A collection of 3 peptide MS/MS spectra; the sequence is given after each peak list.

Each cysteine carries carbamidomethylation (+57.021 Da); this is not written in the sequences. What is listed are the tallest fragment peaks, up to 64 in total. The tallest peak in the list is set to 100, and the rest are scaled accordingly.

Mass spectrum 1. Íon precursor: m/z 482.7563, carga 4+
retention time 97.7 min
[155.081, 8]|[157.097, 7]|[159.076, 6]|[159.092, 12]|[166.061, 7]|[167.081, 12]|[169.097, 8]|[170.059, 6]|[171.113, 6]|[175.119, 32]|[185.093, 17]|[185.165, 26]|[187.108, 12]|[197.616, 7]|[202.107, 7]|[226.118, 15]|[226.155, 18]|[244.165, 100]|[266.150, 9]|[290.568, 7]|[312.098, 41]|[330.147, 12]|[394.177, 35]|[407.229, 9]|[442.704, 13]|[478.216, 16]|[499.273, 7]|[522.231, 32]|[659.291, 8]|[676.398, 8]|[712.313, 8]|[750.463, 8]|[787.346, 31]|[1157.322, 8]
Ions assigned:
* 244.165 = y2 +PK
* 407.229 = y3 +Y
* 676.398 = y6 +VVA
* 522.231 = b4
* 659.291 = b5 +H
* 330.147 = b5 2+
* 787.346 = b7 +AG
* 394.177 = b7 2+
* 442.704 = b8 2+ +P
* 478.216 = b9 2+ +A
* 226.155 = y2-H2O
* 712.313 = b6-H2O
* 155.081 = internal-GP
* 157.097 = internal-PS-CO
* 167.081 = internal-PS-H2O
* 169.097 = internal-PA
* 171.113 = internal-VA
* 185.093 = internal-PS
* 187.108 = internal-SV
* 226.118 = internal-AGP
Likeliest peptide: RYSDHAGPAIPSVVAYPK
Confidence: 90%
Calculated mass: 1926.9952 Da; Mass error: +0.5 ppm; Bond coverage: 8 of 17; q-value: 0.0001; Order taken from the database: R1-D4, A6-G7, I10-S12, V13-A15, P17-K18

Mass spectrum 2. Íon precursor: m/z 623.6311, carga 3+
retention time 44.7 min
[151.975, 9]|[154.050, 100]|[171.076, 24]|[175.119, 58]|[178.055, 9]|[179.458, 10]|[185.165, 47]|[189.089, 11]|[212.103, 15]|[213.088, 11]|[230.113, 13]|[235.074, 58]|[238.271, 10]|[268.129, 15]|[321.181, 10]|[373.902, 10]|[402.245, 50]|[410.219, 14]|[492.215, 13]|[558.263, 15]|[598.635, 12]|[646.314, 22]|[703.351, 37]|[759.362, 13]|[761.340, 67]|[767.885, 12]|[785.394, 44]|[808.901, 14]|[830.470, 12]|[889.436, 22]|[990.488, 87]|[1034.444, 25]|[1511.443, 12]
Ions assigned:
* 175.119 = y1 +R
* 402.245 = y3 +VQ
* 646.314 = y5 +ED
* 761.340 = y6 +D
* 889.436 = y7 +K
* 990.488 = y8 +T
* 703.351 = y12 2+
* 235.074 = b2 +SM[Oxidation]
* 808.901 = y14-H2O 2+
* 171.076 = b2-CH4SO
* 212.103 = internal-TQ-H2O
* 230.113 = internal-TQ
Likeliest peptide: SM[Oxidation]TQSNTLTKDEDVQR
Confidence: 99%
Calculated mass: 1867.8582 Da; Mass error: +7.1 ppm; Bond coverage: 8 of 15; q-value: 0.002; Order taken from the database: S1-M2, T3-Q4, S5-L8, E12-D13, V14-Q15

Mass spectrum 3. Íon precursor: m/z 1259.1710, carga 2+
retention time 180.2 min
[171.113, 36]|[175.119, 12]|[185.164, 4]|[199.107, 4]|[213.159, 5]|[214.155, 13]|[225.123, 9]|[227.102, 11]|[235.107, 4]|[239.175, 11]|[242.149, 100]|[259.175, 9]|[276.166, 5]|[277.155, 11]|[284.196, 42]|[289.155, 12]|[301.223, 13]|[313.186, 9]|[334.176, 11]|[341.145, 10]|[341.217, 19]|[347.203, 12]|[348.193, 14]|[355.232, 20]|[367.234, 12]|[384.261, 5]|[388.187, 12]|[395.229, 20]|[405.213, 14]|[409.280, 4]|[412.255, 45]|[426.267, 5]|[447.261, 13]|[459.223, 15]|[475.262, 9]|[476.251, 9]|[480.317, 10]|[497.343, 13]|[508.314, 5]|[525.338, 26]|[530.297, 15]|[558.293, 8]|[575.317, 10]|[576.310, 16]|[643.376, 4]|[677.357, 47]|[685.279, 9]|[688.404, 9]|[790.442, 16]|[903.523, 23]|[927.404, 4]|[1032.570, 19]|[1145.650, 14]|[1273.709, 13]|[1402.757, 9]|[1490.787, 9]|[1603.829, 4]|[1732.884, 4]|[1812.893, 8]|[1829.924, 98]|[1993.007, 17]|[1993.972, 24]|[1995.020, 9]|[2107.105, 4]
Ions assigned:
* 175.119 = y1 +R
* 276.166 = y2 +T
* 347.203 = y3 +A
* 475.262 = y4 +Q
* 576.310 = y5 +T
* 677.357 = y6 +T
* 790.442 = y7 +I
* 903.523 = y8 +L
* 1032.570 = y9 +E
* 1145.650 = y10 +L
* 1273.709 = y11 +Q
* 1402.757 = y12 +E
* 1603.829 = y14 +NS
* 1732.884 = y15 +E
* 1829.924 = y16 +P
* 171.113 = b2 +AV
* 284.196 = b3 +L
* 412.255 = b4 +Q
* 525.338 = b5 +L
* 688.404 = b6 +Y
* 1812.893 = y16-NH3
* 395.229 = b4-NH3
* 508.314 = b5-NH3
* 384.261 = a4
* 497.343 = a5
* 185.164 = internal-VL-CO
* 199.107 = internal-PE-CO
* 213.159 = internal-VL
* 214.155 = internal-LQ-CO
* 227.102 = internal-PE
* 242.149 = internal-LQ
* 277.155 = internal-LY
* 341.145 = internal-PEN
* 341.217 = internal-VLQ
* 355.232 = internal-LQL
* 405.213 = internal-QLY
* 685.279 = internal-PENSEQ
Likeliest peptide: AVLQLYPENSEQLELITTQATR
Confidence: 99%
Calculated mass: 2516.3122 Da; Mass error: +6.0 ppm; Bond coverage: 19 of 21; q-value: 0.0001; Order taken from the database: A1-V2, N9-S10

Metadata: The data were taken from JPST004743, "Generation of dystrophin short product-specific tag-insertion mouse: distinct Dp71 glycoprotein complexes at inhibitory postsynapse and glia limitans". The sample comes from Mus musculus. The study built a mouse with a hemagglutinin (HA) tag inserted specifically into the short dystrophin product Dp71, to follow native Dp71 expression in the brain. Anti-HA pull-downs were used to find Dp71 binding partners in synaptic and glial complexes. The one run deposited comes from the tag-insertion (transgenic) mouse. Proteolysis was carried out with trypsin. Instrument used: Q Exactive. Fragmentation used: HCD.